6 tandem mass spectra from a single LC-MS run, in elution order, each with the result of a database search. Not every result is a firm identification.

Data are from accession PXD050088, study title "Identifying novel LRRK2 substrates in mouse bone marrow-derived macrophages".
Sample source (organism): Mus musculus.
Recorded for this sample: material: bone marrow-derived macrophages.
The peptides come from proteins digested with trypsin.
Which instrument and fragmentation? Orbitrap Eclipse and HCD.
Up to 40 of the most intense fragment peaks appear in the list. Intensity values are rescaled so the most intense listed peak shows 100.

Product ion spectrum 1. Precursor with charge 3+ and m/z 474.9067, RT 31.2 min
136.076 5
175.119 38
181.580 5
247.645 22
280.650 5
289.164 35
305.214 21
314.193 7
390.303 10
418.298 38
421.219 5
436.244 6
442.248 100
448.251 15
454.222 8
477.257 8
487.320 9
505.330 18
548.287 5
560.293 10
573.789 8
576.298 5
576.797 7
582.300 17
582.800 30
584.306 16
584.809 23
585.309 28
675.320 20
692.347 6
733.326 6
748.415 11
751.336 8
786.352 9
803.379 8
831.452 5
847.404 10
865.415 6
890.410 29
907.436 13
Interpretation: (+304.21)-LSQDT(+79.97)YRR
ID confidence: 0.99
Modifications: a TMTpro tag on the N-terminus and phosphorylation on T5
Error: -0.4 ppm
Matched intensity: 56%
Protein match: Neutrophil cytosol factor 1 (Ncf1, Q09014)
Position in protein: 320-327
Protein's organism: Mus musculus
Fragment ions:
136.076 5 Y immonium
175.119 38 y1
181.580 5 none
247.645 22 y3++
280.650 5 none
289.164 35 y4-H3PO4++
305.214 21 cleaved tag
314.193 7 y2-NH3
390.303 10 a1
418.298 38 b1
421.219 5 none
436.244 6 none
442.248 100 prec-H3PO4+++
448.251 15 none
454.222 8 y7-H3PO4++
477.257 8 y3-NH3
487.320 9 b2-H2O
505.330 18 b2
548.287 5 none
560.293 10 none
573.789 8 none
576.298 5 none
576.797 7 none
582.300 17 none
582.800 30 none
584.306 16 none
584.809 23 none
585.309 28 none
675.320 20 none
692.347 6 y5-H3PO4
733.326 6 none
748.415 11 b4
751.336 8 none
786.352 9 none
803.379 8 none
831.452 5 b5-H3PO4
847.404 10 none
865.415 6 none
890.410 29 none
907.436 13 y7-H3PO4

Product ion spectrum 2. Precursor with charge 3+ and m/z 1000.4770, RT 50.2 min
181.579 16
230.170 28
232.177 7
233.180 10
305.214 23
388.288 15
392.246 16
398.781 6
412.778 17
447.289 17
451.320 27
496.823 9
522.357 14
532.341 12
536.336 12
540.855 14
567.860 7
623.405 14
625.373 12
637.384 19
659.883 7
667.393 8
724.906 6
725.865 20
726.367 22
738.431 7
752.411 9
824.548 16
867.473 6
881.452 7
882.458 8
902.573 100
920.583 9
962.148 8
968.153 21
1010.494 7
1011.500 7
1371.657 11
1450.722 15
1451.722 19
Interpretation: (+304.21)-RTGGPAYGPSSDPSTAS(+79.97)ETESEK(+304.21)
ID confidence: 0.20
Other contenders: (+304.21)-RTGGPAYGPSSDPS(+79.97)TASETESEK(+304.21) 0.15; (+304.21)-RTGGPAYGPSSDPSTASET(+79.97)ESEK(+304.21) 0.15; (+304.21)-RTGGPAYGPSSDPST(+79.97)ASETESEK(+304.21) 0.10
Same sequence; the site is what is uncertain.
Fragment ions, assuming the first:
181.579 16 none
230.170 28 none
232.177 7 none
233.180 10 none
305.214 23 cleaved tag
388.288 15 none
392.246 16 none
398.781 6 none
412.778 17 none
447.289 17 none
451.320 27 y1
496.823 9 none
522.357 14 none
532.341 12 none
536.336 12 none
540.855 14 none
567.860 7 none
623.405 14 none
625.373 12 none
637.384 19 none
659.883 7 none
667.393 8 y3
724.906 6 none
725.865 20 b12++
726.367 22 y11-H3PO4++
738.431 7 none
752.411 9 none
824.548 16 none
867.473 6 none
881.452 7 none
882.458 8 none
902.573 100 none
920.583 9 none
962.148 8 none
968.153 21 none
1010.494 7 none
1011.500 7 none
1371.657 11 none
1450.722 15 b12
1451.722 19 y11-H3PO4

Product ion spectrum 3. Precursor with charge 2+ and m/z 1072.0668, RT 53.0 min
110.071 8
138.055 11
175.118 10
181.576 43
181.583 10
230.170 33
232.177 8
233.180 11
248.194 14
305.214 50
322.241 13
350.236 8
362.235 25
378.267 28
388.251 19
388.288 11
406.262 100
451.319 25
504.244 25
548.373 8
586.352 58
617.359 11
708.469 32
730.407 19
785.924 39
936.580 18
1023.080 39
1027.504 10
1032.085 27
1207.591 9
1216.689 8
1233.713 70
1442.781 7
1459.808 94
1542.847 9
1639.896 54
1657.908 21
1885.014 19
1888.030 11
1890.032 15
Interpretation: (+304.21)-TPT(+79.97)PEPAEVETRK(+304.21)
ID confidence: 0.95
Modifications: a TMTpro tag on the N-terminus, phosphorylation on T3 and a TMTpro tag on K13
Error: -1.3 ppm
Matched intensity: 61%
Protein match: Nuclear receptor-binding protein (Nrbp1, Q99J45)
Position in protein: 431-443
Protein's organism: Mus musculus
Fragment ions:
110.071 8 none
138.055 11 none
175.118 10 none
181.576 43 none
181.583 10 none
230.170 33 none
232.177 8 none
233.180 11 none
248.194 14 none
305.214 50 cleaved tag
322.241 13 none
350.236 8 none
362.235 25 none
378.267 28 a1
388.251 19 none
388.288 11 none
406.262 100 b1
451.319 25 y1
504.244 25 none
548.373 8 none
586.352 58 b3-H3PO4
617.359 11 y8++
708.469 32 y3
730.407 19 y10++
785.924 39 none
936.580 18 y5
1023.080 39 prec-H3PO4++
1027.504 10 none
1032.085 27 none
1207.591 9 none
1216.689 8 y8-NH3
1233.713 70 y8
1442.781 7 y10-NH3
1459.808 94 y10
1542.847 9 y11-H3PO4
1639.896 54 y12-H3PO4
1657.908 21 none
1885.014 19 none
1888.030 11 none
1890.032 15 none

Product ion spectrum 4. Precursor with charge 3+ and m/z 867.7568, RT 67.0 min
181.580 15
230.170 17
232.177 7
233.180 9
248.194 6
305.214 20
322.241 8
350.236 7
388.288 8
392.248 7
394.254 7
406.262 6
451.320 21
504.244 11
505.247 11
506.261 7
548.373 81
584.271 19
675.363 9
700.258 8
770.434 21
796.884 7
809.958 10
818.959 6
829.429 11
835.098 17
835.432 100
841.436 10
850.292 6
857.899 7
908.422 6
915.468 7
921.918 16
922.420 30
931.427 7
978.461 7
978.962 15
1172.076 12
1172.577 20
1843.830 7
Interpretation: (+304.21)-TAS(+79.97)ETRSEGSEYEEIPK(+304.21)
ID confidence: 0.35
Other contenders: (+304.21)-TASETRSEGS(+79.97)EYEEIPK(+304.21) 0.20; (+304.21)-TASETRS(+79.97)EGSEYEEIPK(+304.21) 0.20; (+304.21)-TASET(+79.97)RSEGSEYEEIPK(+304.21) 0.15
Same sequence; the site is what is uncertain.
Protein match: Protein PRRC2A (Prrc2a, Q7TSC1)
Position in protein: 1081-1097
Protein's organism: Mus musculus
Fragment ions, assuming the first:
181.580 15 none
230.170 17 none
232.177 7 none
233.180 9 none
248.194 6 none
305.214 20 cleaved tag
322.241 8 none
350.236 7 none
388.288 8 none
392.248 7 none
394.254 7 none
406.262 6 b1
451.320 21 y1
504.244 11 none
505.247 11 none
506.261 7 none
548.373 81 y2
584.271 19 none
675.363 9 b4-H3PO4
700.258 8 none
770.434 21 none
796.884 7 none
809.958 10 none
818.959 6 none
829.429 11 none
835.098 17 prec-H3PO4+++
835.432 100 none
841.436 10 none
850.292 6 none
857.899 7 none
908.422 6 none
915.468 7 none
921.918 16 b14-H3PO4++
922.420 30 b14-H3PO4++ isotope
931.427 7 none
978.461 7 b15-H3PO4++
978.962 15 b15-H3PO4++ isotope
1172.076 12 none
1172.577 20 none
1843.830 7 none

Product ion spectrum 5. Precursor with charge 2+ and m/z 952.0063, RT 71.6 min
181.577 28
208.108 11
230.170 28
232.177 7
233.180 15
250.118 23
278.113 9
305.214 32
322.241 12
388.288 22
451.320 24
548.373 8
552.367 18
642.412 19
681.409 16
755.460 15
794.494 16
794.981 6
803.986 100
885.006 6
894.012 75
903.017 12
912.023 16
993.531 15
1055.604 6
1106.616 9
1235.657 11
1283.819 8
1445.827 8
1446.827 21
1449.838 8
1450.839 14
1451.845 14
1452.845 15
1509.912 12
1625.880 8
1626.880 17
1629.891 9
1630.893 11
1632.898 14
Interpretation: (+42.01)-SS(+79.97)PPEGK(+304.21)LETK(+304.21)
ID confidence: 0.85
Other contenders: (+42.01)-S(+79.97)SPPEGK(+304.21)LETK(+304.21) 0.15
Same sequence; the site is what is uncertain.
Modifications: acetylation on the N-terminus, phosphorylation on S2, a TMTpro tag on K7 and a TMTpro tag on K11
Error: -0.8 ppm
Matched intensity: 39%
Protein match: Death-associated protein 1 (Dap, Q91XC8)
Position in protein: 2-12
Protein's organism: Mus musculus
Fragment ions, assuming the first:
181.577 28 none
208.108 11 none
230.170 28 none
232.177 7 none
233.180 15 none
250.118 23 none
278.113 9 none
305.214 32 cleaved tag
322.241 12 none
388.288 22 none
451.320 24 y1
548.373 8 none
552.367 18 y2
642.412 19 y6++
681.409 16 y3
755.460 15 y8++
794.494 16 y4
794.981 6 y9-H2O++
803.986 100 y9++
885.006 6 none
894.012 75 none
903.017 12 prec-H3PO4++
912.023 16 none
993.531 15 none
1055.604 6 none
1106.616 9 none
1235.657 11 none
1283.819 8 y6
1445.827 8 none
1446.827 21 none
1449.838 8 none
1450.839 14 none
1451.845 14 none
1452.845 15 none
1509.912 12 y8
1625.880 8 none
1626.880 17 none
1629.891 9 none
1630.893 11 none
1632.898 14 none

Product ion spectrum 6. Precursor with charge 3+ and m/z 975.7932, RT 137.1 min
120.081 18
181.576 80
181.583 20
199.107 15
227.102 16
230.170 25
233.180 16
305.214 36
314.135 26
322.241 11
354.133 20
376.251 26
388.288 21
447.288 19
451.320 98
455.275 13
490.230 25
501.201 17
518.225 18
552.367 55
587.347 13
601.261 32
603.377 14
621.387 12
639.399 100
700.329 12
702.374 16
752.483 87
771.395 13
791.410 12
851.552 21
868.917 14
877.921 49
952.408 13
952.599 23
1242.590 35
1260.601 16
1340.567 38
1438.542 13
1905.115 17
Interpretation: (+304.21)-AAS(+79.97)ADS(+79.97)TTEGTPTDGFTVLSTK(+304.21)
ID confidence: 0.45
Other contenders: (+304.21)-AAS(+79.97)ADST(+79.97)TEGTPTDGFTVLSTK(+304.21) 0.15; (+304.21)-AAS(+79.97)ADSTTEGT(+79.97)PTDGFTVLSTK(+304.21) 0.10; (+304.21)-AAS(+79.97)ADSTT(+79.97)EGTPTDGFTVLSTK(+304.21) 0.10
Same sequence; the site is what is uncertain.
Protein match: Core histone macro-H2A.1 (Macroh2a1, Q9QZQ8)
Position in protein: 168-189
Protein's organism: Mus musculus
Fragment ions, assuming the first:
120.081 18 F immonium
181.576 80 none
181.583 20 none
199.107 15 TP internal
227.102 16 none
230.170 25 none
233.180 16 none
305.214 36 cleaved tag
314.135 26 PTD internal
322.241 11 none
354.133 20 none
376.251 26 b1
388.288 21 none
447.288 19 b2
451.320 98 y1
455.275 13 none
490.230 25 none
501.201 17 none
518.225 18 PTDGF internal
552.367 55 y2
587.347 13 b4-H3PO4
601.261 32 none
603.377 14 none
621.387 12 y3-H2O
639.399 100 y3
700.329 12 none
702.374 16 b5-H3PO4
752.483 87 y4
771.395 13 none
791.410 12 none
851.552 21 y5
868.917 14 none
877.921 49 none
952.408 13 none
952.599 23 y6
1242.590 35 none
1260.601 16 none
1340.567 38 none
1438.542 13 b11-H2O
1905.115 17 none